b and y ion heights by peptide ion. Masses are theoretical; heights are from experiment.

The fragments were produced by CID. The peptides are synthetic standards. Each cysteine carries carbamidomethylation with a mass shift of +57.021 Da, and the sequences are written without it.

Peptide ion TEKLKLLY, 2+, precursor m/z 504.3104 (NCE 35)
m/z:182.081, relInt:639, ion:y1+;
m/z:231.098, relInt:290, ion:b2+;
m/z:295.165, relInt:210, ion:y2+;
m/z:357.231, relInt:40, ion:b6++;
m/z:359.193, relInt:80, ion:b3+;
m/z:389.265, relInt:490, ion:y6++;
m/z:408.249, relInt:30, ion:y3+;
m/z:413.773, relInt:999, ion:b7++;
m/z:453.787, relInt:110, ion:y7++;
m/z:472.277, relInt:210, ion:b4+;
m/z:536.344, relInt:200, ion:y4+;
m/z:600.372, relInt:140, ion:b5+;
m/z:649.428, relInt:420, ion:y5+;
m/z:713.456, relInt:270, ion:b6+;
m/z:777.523, relInt:659, ion:y6+;
m/z:826.540, relInt:779, ion:b7+;
m/z:906.566, relInt:10, ion:y7+

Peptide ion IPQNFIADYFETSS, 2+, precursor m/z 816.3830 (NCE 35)
m/z:294.130, relInt:300, ion:y3+;
m/z:423.172, relInt:200, ion:y4+;
m/z:570.241, relInt:599, ion:y5+;
m/z:600.314, relInt:399, ion:b5+;
m/z:713.398, relInt:799, ion:b6+;
m/z:733.304, relInt:399, ion:y6+;
m/z:784.435, relInt:999, ion:b7+;
m/z:848.331, relInt:300, ion:y7+;
m/z:899.462, relInt:399, ion:b8+;
m/z:919.368, relInt:399, ion:y8+;
m/z:1032.452, relInt:200, ion:y9+;
m/z:1062.526, relInt:799, ion:b9+;
m/z:1209.594, relInt:300, ion:b10+;
m/z:1338.636, relInt:999, ion:b11+;
m/z:1439.684, relInt:399, ion:b12+

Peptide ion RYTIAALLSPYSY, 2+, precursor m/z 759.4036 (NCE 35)
m/z:269.113, relInt:30, ion:y2+;
m/z:432.177, relInt:20, ion:y3+;
m/z:495.293, relInt:20, ion:b9++;
m/z:529.229, relInt:569, ion:y4+;
m/z:534.303, relInt:70, ion:b4+;
m/z:543.819, relInt:20, ion:b10++;
m/z:605.341, relInt:90, ion:b5+;
m/z:616.261, relInt:709, ion:y5+;
m/z:625.351, relInt:50, ion:b11++;
m/z:668.867, relInt:180, ion:b12++;
m/z:676.378, relInt:220, ion:b6+;
m/z:729.345, relInt:260, ion:y6+;
m/z:789.462, relInt:300, ion:b7+;
m/z:842.429, relInt:200, ion:y7+;
m/z:902.546, relInt:979, ion:b8+;
m/z:913.467, relInt:60, ion:y8+;
m/z:984.504, relInt:60, ion:y9+;
m/z:989.578, relInt:999, ion:b9+;
m/z:1097.588, relInt:10, ion:y10+;
m/z:1249.694, relInt:100, ion:b11+;
m/z:1336.726, relInt:10, ion:b12+

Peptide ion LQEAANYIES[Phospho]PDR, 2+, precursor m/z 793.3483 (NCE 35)
m/z:242.150, relInt:280, ion:b2+;
m/z:290.146, relInt:40, ion:y2+;
m/z:371.193, relInt:230, ion:b3+;
m/z:387.199, relInt:390, ion:y3+;
m/z:398.665, relInt:20, ion:y6++;
m/z:442.230, relInt:220, ion:b4+;
m/z:513.267, relInt:230, ion:b5+;
m/z:537.219, relInt:70, ion:y8++;
m/z:554.197, relInt:969, ion:y4+;
m/z:572.737, relInt:40, ion:y9++;
m/z:608.256, relInt:40, ion:y10++;
m/z:627.310, relInt:220, ion:b6+;
m/z:672.777, relInt:170, ion:y11++;
m/z:683.240, relInt:539, ion:y5+;
m/z:736.806, relInt:360, ion:y12++;
m/z:796.324, relInt:30, ion:y6+;
m/z:903.457, relInt:360, ion:b8+;
m/z:959.387, relInt:769, ion:y7+;
m/z:1032.500, relInt:370, ion:b9+;
m/z:1073.430, relInt:999, ion:y8+;
m/z:1144.467, relInt:619, ion:y9+;
m/z:1199.498, relInt:10, ion:b10+;
m/z:1215.504, relInt:519, ion:y10+;
m/z:1344.547, relInt:549, ion:y11+;
m/z:1411.578, relInt:120, ion:b12+

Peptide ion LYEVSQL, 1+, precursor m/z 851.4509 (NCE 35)
m/z:260.160, relInt:20, ion:y2+;
m/z:277.155, relInt:80, ion:b2+;
m/z:347.193, relInt:110, ion:y3+;
m/z:406.197, relInt:200, ion:b3+;
m/z:446.261, relInt:100, ion:y4+;
m/z:505.266, relInt:410, ion:b4+;
m/z:575.304, relInt:110, ion:y5+;
m/z:592.298, relInt:250, ion:b5+;
m/z:720.356, relInt:999, ion:b6+;
m/z:738.367, relInt:20, ion:y6+

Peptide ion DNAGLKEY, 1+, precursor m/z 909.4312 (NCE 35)
m/z:301.114, relInt:20, ion:b3+;
m/z:311.124, relInt:20, ion:y2+;
m/z:358.136, relInt:60, ion:b4+;
m/z:439.219, relInt:270, ion:y3+;
m/z:471.220, relInt:320, ion:b5+;
m/z:552.303, relInt:60, ion:y4+;
m/z:599.315, relInt:100, ion:b6+;
m/z:609.324, relInt:110, ion:y5+;
m/z:680.361, relInt:140, ion:y6+;
m/z:728.357, relInt:999, ion:b7+;
m/z:794.404, relInt:529, ion:y7+

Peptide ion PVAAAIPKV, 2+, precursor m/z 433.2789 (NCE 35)
m/z:197.128, relInt:410, ion:b2+;
m/z:228.663, relInt:30, ion:y4++;
m/z:246.181, relInt:20, ion:y2+;
m/z:264.181, relInt:10, ion:y5++;
m/z:268.166, relInt:270, ion:b3+;
m/z:335.218, relInt:30, ion:y7++;
m/z:339.203, relInt:490, ion:b4+;
m/z:343.234, relInt:50, ion:y3+;
m/z:374.739, relInt:310, ion:b8++;
m/z:384.753, relInt:60, ion:y8++;
m/z:410.240, relInt:290, ion:b5+;
m/z:456.318, relInt:30, ion:y4+;
m/z:523.324, relInt:50, ion:b6+;
m/z:527.355, relInt:330, ion:y5+;
m/z:598.392, relInt:350, ion:y6+;
m/z:620.377, relInt:999, ion:b7+;
m/z:669.429, relInt:729, ion:y7+;
m/z:768.498, relInt:50, ion:y8+